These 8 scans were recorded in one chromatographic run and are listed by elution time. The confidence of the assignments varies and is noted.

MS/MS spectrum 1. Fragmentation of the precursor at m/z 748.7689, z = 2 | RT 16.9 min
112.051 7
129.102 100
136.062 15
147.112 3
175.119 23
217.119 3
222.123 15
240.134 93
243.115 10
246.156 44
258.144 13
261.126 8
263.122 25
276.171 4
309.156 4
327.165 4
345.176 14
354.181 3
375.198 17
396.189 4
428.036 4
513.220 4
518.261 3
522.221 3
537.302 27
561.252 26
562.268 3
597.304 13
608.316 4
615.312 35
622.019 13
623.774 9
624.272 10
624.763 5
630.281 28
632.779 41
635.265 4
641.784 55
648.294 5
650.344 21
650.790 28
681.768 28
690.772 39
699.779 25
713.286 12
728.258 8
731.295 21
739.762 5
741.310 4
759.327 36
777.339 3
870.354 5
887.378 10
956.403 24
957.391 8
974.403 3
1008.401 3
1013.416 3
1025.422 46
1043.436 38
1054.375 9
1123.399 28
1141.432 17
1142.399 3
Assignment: EKSS(+79.97)QES(+79.97)GEEAR
Probability: 85%
Not ruled out: EKS(+79.97)SQES(+79.97)GEEAR - 10%
Same sequence; the site is what is uncertain.
Formula: C51H87N17O31P2 | Observed mass: 1495.523 Da
Interpreted peaks (top candidate):
112.051 7 unknown
129.102 100 unknown
136.062 15 unknown
147.112 3 unknown
175.119 23 y1
217.119 3 unknown
222.123 15 unknown
240.134 93 b2-H2O
243.115 10 unknown
246.156 44 y2
258.144 13 b2
261.126 8 unknown
263.122 25 unknown
276.171 4 unknown
309.156 4 unknown
327.165 4 b3-H2O
345.176 14 b3
354.181 3 unknown
375.198 17 y3
396.189 4 unknown
428.036 4 unknown
513.220 4 unknown
518.261 3 unknown
522.221 3 unknown
537.302 27 unknown
561.252 26 unknown
562.268 3 unknown
597.304 13 unknown
608.316 4 unknown
615.312 35 unknown
622.019 13 unknown
623.774 9 unknown
624.272 10 unknown
624.763 5 unknown
630.281 28 y6-H3PO4
632.779 41 unknown
635.265 4 unknown
641.784 55 unknown
648.294 5 unknown
650.344 21 unknown
650.790 28 unknown
681.768 28 unknown
690.772 39 unknown
699.779 25 parent-H3PO4^2+
713.286 12 unknown
728.258 8 y6
731.295 21 unknown
739.762 5 parent-H2O^2+
741.310 4 unknown
759.327 36 y7-H3PO4
777.339 3 unknown
870.354 5 unknown
887.378 10 y8-H3PO4
956.403 24 unknown
957.391 8 unknown
974.403 3 unknown
1008.401 3 unknown
1013.416 3 unknown
1025.422 46 unknown
1043.436 38 unknown
1054.375 9 y9-H3PO4
1123.399 28 unknown
1141.432 17 unknown
1142.399 3 unknown

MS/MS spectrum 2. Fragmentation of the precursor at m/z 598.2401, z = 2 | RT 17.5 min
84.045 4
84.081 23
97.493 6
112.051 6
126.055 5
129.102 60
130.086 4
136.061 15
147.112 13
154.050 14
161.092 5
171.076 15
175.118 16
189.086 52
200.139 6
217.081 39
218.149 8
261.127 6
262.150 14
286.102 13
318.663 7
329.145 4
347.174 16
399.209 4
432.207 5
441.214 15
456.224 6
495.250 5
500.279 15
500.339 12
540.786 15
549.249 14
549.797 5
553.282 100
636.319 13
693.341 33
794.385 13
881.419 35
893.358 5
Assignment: SESTGT(+79.97)PGHSR
Probability: 99%
Not ruled out: none found
Formula: C43H71N16O22P | Observed mass: 1194.466 Da
Interpreted peaks:
84.045 4 imm(E-H2O)
84.081 23 unknown
97.493 6 unknown
112.051 6 unknown
126.055 5 unknown
129.102 60 unknown
130.086 4 unknown
136.061 15 unknown
147.112 13 unknown
154.050 14 unknown
161.092 5 unknown
171.076 15 unknown
175.118 16 y1
189.086 52 a2
200.139 6 unknown
217.081 39 b2
218.149 8 unknown
261.127 6 unknown
262.150 14 y2
286.102 13 b3-H2O
318.663 7 y6-H3PO4^2+
329.145 4 unknown
347.174 16 y7-H3PO4^2+
399.209 4 y3
432.207 5 unknown
441.214 15 y9-H3PO4^2+
456.224 6 unknown
495.250 5 unknown
500.279 15 unknown
500.339 12 unknown
540.786 15 unknown
549.249 14 parent-H3PO4^2+
549.797 5 unknown
553.282 100 y5
636.319 13 y6-H3PO4
693.341 33 y7-H3PO4
794.385 13 y8-H3PO4
881.419 35 y9-H3PO4
893.358 5 unknown

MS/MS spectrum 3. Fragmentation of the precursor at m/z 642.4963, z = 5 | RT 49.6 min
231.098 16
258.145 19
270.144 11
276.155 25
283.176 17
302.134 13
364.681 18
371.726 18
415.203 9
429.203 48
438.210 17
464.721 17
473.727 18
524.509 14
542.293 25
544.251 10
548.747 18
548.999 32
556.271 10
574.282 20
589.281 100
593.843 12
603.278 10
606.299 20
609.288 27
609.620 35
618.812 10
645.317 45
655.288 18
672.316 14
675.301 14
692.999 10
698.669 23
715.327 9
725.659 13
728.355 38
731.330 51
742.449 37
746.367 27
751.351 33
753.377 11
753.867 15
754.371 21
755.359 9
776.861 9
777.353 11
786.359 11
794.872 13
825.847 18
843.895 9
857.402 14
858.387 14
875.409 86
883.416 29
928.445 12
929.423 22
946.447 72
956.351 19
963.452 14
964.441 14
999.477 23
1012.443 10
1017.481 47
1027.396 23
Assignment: KGEGTTATEAAPATGSKPDEPGKAGET(+79.97)PSEEK
Probability: 90%
Not ruled out: none found
Formula: C129H211N36O57P | Observed mass: 3207.445 Da
Interpreted peaks:
231.098 16 internal TE
258.145 19 y2-H2O
270.144 11 internal PAT
276.155 25 y2
283.176 17 internal PGK
302.134 13 internal ATE
364.681 18 b8-H2O^2+
371.726 18 unknown
415.203 9 unknown
429.203 48 b9-H2O^2+
438.210 17 b9^2+
464.721 17 b10-H2O^2+
473.727 18 b10^2+
524.509 14 unknown
542.293 25 internal PATGSK
544.251 10 unknown
548.747 18 unknown
548.999 32 unknown
556.271 10 b6-H2O
574.282 20 b6
589.281 100 y5
593.843 12 unknown
603.278 10 unknown
606.299 20 y12-H3PO4^2+
609.288 27 unknown
609.620 35 unknown
618.812 10 unknown
645.317 45 b7
655.288 18 y12^2+
672.316 14 unknown
675.301 14 y19^3+
692.999 10 unknown
698.669 23 unknown
715.327 9 unknown
725.659 13 unknown
728.355 38 b8-H2O
731.330 51 y21^3+
742.449 37 unknown
746.367 27 b8
751.351 33 unknown
753.377 11 unknown
753.867 15 unknown
754.371 21 unknown
755.359 9 unknown
776.861 9 y15-H3PO4^2+
777.353 11 unknown
786.359 11 unknown
794.872 13 unknown
825.847 18 y15^2+
843.895 9 unknown
857.402 14 b9-H2O
858.387 14 b9-NH3
875.409 86 b9
883.416 29 unknown
928.445 12 unknown
929.423 22 b10-NH3
946.447 72 b10
956.351 19 y8
963.452 14 y19-H3PO4^2+
964.441 14 unknown
999.477 23 b11-H2O
1012.443 10 y19^2+
1017.481 47 b11
1027.396 23 y9

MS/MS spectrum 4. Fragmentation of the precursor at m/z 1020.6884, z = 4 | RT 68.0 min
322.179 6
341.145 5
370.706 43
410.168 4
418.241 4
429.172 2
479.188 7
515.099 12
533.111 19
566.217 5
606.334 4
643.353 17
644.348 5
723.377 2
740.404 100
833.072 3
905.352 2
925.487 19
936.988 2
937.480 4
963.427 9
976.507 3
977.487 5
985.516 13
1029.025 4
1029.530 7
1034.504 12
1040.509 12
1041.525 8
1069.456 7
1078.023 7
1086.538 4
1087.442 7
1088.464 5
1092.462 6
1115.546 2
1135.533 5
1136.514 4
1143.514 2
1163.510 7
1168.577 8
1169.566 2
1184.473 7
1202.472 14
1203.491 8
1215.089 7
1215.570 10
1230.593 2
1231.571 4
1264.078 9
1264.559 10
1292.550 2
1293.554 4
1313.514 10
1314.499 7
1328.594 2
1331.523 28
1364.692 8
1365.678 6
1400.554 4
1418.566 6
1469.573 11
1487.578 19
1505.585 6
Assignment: EEVDEDRDVDESS(+79.97)PQDSPPSRVS(+79.97)PVQDGQPPQTAAR
Probability: 65%
Not ruled out: EEVDEDRDVDESS(+79.97)PQDSPPS(+79.97)RVSPVQDGQPPQTAAR - 15%; EEVDEDRDVDES(+79.97)SPQDSPPSRVS(+79.97)PVQDGQPPQTAAR - 5%; another sequence or form - 15%
Same sequence; the site is what is uncertain.
Observed mass: 4078.724 Da
Interpreted peaks (top candidate):
322.179 6 y6^2+
341.145 5 internal PQD
370.706 43 y7^2+
410.168 4 unknown
418.241 4 y4
429.172 2 internal QDGQ
479.188 7 unknown
515.099 12 unknown
533.111 19 unknown
566.217 5 unknown
606.334 4 unknown
643.353 17 y6
644.348 5 unknown
723.377 2 y7-NH3
740.404 100 y7
833.072 3 unknown
905.352 2 unknown
925.487 19 y9
936.988 2 y18-H3PO4^2+
937.480 4 unknown
963.427 9 unknown
976.507 3 unknown
977.487 5 unknown
985.516 13 y19-H3PO4^2+
1029.025 4 y20-H3PO4^2+
1029.530 7 y20-H3PO4^2+ isotope
1034.504 12 y19^2+
1040.509 12 y10
1041.525 8 unknown
1069.456 7 unknown
1078.023 7 y20^2+
1086.538 4 y21-H3PO4^2+
1087.442 7 b9
1088.464 5 unknown
1092.462 6 unknown
1115.546 2 unknown
1135.533 5 y21^2+
1136.514 4 unknown
1143.514 2 unknown
1163.510 7 unknown
1168.577 8 y11
1169.566 2 unknown
1184.473 7 b10-H2O
1202.472 14 b10
1203.491 8 unknown
1215.089 7 unknown
1215.570 10 unknown
1230.593 2 unknown
1231.571 4 unknown
1264.078 9 unknown
1264.559 10 unknown
1292.550 2 unknown
1293.554 4 unknown
1313.514 10 b11-H2O
1314.499 7 b11-NH3
1328.594 2 unknown
1331.523 28 b11
1364.692 8 y13
1365.678 6 unknown
1400.554 4 b12-H2O
1418.566 6 b12
1469.573 11 unknown
1487.578 19 b13-H3PO4
1505.585 6 unknown

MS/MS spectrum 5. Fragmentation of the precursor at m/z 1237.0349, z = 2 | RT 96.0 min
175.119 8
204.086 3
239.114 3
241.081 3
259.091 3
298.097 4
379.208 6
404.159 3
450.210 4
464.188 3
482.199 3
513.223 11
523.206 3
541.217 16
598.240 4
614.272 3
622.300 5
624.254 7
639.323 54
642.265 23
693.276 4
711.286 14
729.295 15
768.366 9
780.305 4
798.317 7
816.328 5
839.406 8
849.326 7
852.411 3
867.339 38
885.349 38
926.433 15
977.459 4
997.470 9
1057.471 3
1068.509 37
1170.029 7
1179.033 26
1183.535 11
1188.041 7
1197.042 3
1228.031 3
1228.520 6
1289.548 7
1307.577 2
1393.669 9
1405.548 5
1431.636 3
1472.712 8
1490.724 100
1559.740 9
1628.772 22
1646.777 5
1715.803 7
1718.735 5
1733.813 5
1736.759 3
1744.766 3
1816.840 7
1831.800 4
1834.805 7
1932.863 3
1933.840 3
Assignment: TAAC(+57.02)HTSSS(+79.97)PPIDAASAEPYGFR
Probability: 90%
Not ruled out: none found
Formula: C102H154N29O39PS | Observed mass: 2472.055 Da
Interpreted peaks:
175.119 8 y1
204.086 3 unknown
239.114 3 internal HT
241.081 3 unknown
259.091 3 unknown
298.097 4 internal C(+57.02)H
379.208 6 y3
404.159 3 b4
450.210 4 unknown
464.188 3 unknown
482.199 3 unknown
513.223 11 a5
523.206 3 b5-H2O
541.217 16 b5
598.240 4 unknown
614.272 3 a6
622.300 5 y5-NH3
624.254 7 b6-H2O
639.323 54 y5
642.265 23 b6
693.276 4 unknown
711.286 14 b7-H2O
729.295 15 b7
768.366 9 y6
780.305 4 unknown
798.317 7 b8-H2O
816.328 5 b8
839.406 8 y7
849.326 7 unknown
852.411 3 unknown
867.339 38 unknown
885.349 38 b9-H3PO4
926.433 15 y8
977.459 4 unknown
997.470 9 y9
1057.471 3 unknown
1068.509 37 y10
1170.029 7 unknown
1179.033 26 unknown
1183.535 11 y11
1188.041 7 parent-H3PO4^2+
1197.042 3 unknown
1228.031 3 unknown
1228.520 6 parent-NH3^2+
1289.548 7 unknown
1307.577 2 b13-H3PO4
1393.669 9 y13
1405.548 5 b13
1431.636 3 unknown
1472.712 8 y14-H2O
1490.724 100 y14
1559.740 9 y15-H3PO4
1628.772 22 unknown
1646.777 5 y16-H3PO4
1715.803 7 unknown
1718.735 5 unknown
1733.813 5 y17-H3PO4
1736.759 3 b18-H3PO4
1744.766 3 y16
1816.840 7 unknown
1831.800 4 y17
1834.805 7 unknown
1932.863 3 unknown
1933.840 3 unknown

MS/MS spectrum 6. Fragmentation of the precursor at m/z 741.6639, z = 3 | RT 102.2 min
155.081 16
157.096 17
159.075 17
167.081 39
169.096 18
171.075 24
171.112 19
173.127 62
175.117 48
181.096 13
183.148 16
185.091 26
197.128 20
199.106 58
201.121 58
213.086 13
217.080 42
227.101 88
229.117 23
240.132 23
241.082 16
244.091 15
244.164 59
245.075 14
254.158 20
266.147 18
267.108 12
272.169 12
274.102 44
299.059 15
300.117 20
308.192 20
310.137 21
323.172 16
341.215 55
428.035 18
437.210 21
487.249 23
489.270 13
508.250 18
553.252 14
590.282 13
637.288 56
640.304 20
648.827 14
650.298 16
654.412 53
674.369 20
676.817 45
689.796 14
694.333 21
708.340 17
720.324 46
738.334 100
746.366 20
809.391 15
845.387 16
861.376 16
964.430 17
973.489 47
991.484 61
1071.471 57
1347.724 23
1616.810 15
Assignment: HEGLAETPETSPESLSFS(+79.97)PK
Probability: 80%
Not ruled out: HEGLAETPETSPESLS(+79.97)FSPK - 15%
Same sequence; the site is what is uncertain.
Observed mass: 2221.970 Da
Interpreted peaks (top candidate):
155.081 16 unknown
157.096 17 y3-H3PO4^2+
159.075 17 unknown
167.081 39 unknown
169.096 18 unknown
171.075 24 unknown
171.112 19 unknown
173.127 62 unknown
175.117 48 unknown
181.096 13 unknown
183.148 16 unknown
185.091 26 unknown
197.128 20 unknown
199.106 58 unknown
201.121 58 unknown
213.086 13 unknown
217.080 42 unknown
227.101 88 unknown
229.117 23 unknown
240.132 23 unknown
241.082 16 unknown
244.091 15 unknown
244.164 59 y2
245.075 14 unknown
254.158 20 unknown
266.147 18 unknown
267.108 12 b2
272.169 12 unknown
274.102 44 unknown
299.059 15 unknown
300.117 20 unknown
308.192 20 unknown
310.137 21 b6-H2O^2+
323.172 16 unknown
341.215 55 unknown
428.035 18 unknown
437.210 21 b4
487.249 23 y9-H3PO4^2+
489.270 13 unknown
508.250 18 b5
553.252 14 unknown
590.282 13 unknown
637.288 56 b6
640.304 20 unknown
648.827 14 unknown
650.298 16 unknown
654.412 53 unknown
674.369 20 unknown
676.817 45 unknown
689.796 14 b13^2+
694.333 21 y13-H3PO4^2+
708.340 17 unknown
720.324 46 b7-H2O
738.334 100 b7
746.366 20 unknown
809.391 15 y15-H3PO4^2+
845.387 16 y7
861.376 16 unknown
964.430 17 b9
973.489 47 y9-H3PO4
991.484 61 unknown
1071.471 57 y9
1347.724 23 unknown
1616.810 15 unknown

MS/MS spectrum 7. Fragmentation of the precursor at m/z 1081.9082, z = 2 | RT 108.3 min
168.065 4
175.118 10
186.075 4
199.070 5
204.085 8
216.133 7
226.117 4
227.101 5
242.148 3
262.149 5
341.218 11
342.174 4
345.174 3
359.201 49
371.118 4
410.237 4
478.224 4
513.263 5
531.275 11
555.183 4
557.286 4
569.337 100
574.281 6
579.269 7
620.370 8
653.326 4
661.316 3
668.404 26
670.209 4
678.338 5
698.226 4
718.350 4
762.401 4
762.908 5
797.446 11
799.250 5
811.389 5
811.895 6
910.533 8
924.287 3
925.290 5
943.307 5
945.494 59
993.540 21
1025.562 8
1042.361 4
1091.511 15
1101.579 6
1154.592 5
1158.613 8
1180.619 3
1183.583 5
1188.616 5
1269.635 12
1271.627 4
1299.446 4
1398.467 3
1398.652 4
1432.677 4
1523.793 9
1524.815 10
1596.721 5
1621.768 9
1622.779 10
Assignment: GDS(+79.97)ES(+79.97)EEDEDLEVPIPSR
Probability: 99%
Not ruled out: none found
Formula: C81H129N21O44P2 | Observed mass: 2161.802 Da
Interpreted peaks:
168.065 4 unknown
175.118 10 y1
186.075 4 unknown
199.070 5 unknown
204.085 8 unknown
216.133 7 unknown
226.117 4 unknown
227.101 5 unknown
242.148 3 unknown
262.149 5 y2
341.218 11 unknown
342.174 4 y3-NH3
345.174 3 unknown
359.201 49 y3
371.118 4 b4-H3PO4
410.237 4 unknown
478.224 4 unknown
513.263 5 unknown
531.275 11 unknown
555.183 4 unknown
557.286 4 unknown
569.337 100 y5
574.281 6 unknown
579.269 7 unknown
620.370 8 unknown
653.326 4 unknown
661.316 3 unknown
668.404 26 y6
670.209 4 unknown
678.338 5 unknown
698.226 4 unknown
718.350 4 unknown
762.401 4 unknown
762.908 5 unknown
797.446 11 y7
799.250 5 unknown
811.389 5 unknown
811.895 6 unknown
910.533 8 y8
924.287 3 unknown
925.290 5 unknown
943.307 5 unknown
945.494 59 unknown
993.540 21 unknown
1025.562 8 y9
1042.361 4 unknown
1091.511 15 unknown
1101.579 6 unknown
1154.592 5 y10
1158.613 8 unknown
1180.619 3 unknown
1183.583 5 unknown
1188.616 5 unknown
1269.635 12 y11
1271.627 4 unknown
1299.446 4 unknown
1398.467 3 unknown
1398.652 4 y12
1432.677 4 unknown
1523.793 9 unknown
1524.815 10 unknown
1596.721 5 y14-H3PO4
1621.768 9 unknown
1622.779 10 unknown

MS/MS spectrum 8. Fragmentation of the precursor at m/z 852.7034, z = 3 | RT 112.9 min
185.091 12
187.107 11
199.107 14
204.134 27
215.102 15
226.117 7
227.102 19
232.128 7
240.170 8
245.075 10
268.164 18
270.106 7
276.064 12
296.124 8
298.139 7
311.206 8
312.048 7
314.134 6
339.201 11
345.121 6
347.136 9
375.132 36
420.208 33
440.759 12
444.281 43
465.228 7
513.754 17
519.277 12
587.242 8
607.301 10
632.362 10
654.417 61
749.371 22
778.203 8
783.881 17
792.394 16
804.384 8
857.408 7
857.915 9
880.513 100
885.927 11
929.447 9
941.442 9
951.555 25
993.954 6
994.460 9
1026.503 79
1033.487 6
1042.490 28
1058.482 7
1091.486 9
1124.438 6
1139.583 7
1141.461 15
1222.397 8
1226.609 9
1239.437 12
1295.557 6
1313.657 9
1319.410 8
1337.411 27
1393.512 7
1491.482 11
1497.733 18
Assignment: VDC(+57.02)PSEGFS(+79.97)PSSSLPHC(+57.02)LVSEGK
Probability: 90%
Not ruled out: none found
Formula: C104H163N28O41PS2 | Observed mass: 2555.088 Da
Interpreted peaks:
185.091 12 internal PS
187.107 11 a2
199.107 14 unknown
204.134 27 y2
215.102 15 b2
226.117 7 unknown
227.102 19 unknown
232.128 7 unknown
240.170 8 unknown
245.075 10 unknown
268.164 18 unknown
270.106 7 unknown
276.064 12 internal DC(+57.02)
296.124 8 internal PSE-H2O
298.139 7 unknown
311.206 8 unknown
312.048 7 unknown
314.134 6 internal PSE
339.201 11 unknown
345.121 6 internal C(+57.02)PS
347.136 9 a3
375.132 36 b3
420.208 33 y4
440.759 12 unknown
444.281 43 unknown
465.228 7 y8^2+
513.754 17 y9^2+
519.277 12 y5
587.242 8 unknown
607.301 10 internal PHC(+57.02)LV
632.362 10 y6
654.417 61 unknown
749.371 22 y14^2+
778.203 8 unknown
783.881 17 y15-H3PO4^2+
792.394 16 y7
804.384 8 unknown
857.408 7 y16-H3PO4^2+
857.915 9 y16-H3PO4^2+ isotope
880.513 100 unknown
885.927 11 y17-H3PO4^2+
929.447 9 y8
941.442 9 unknown
951.555 25 unknown
993.954 6 y19-H3PO4^2+
994.460 9 y19-H3PO4^2+ isotope
1026.503 79 y9
1033.487 6 unknown
1042.490 28 y20-H3PO4^2+
1058.482 7 unknown
1091.486 9 y20^2+
1124.438 6 unknown
1139.583 7 y10
1141.461 15 unknown
1222.397 8 unknown
1226.609 9 y11
1239.437 12 unknown
1295.557 6 unknown
1313.657 9 y12
1319.410 8 unknown
1337.411 27 unknown
1393.512 7 unknown
1491.482 11 unknown
1497.733 18 y14

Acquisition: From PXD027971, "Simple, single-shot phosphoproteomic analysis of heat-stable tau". Species in the dataset: Macaca mulatta and Rattus norvegicus. Recorded for this sample: material: dorsolateral prefrontal cortex; time: 28.6 years of age; age group: aged; extract: heat-stable fraction, TiO2 phosphopeptide enrichment. Cleaved with trypsin. Note that the instrument was Q Exactive.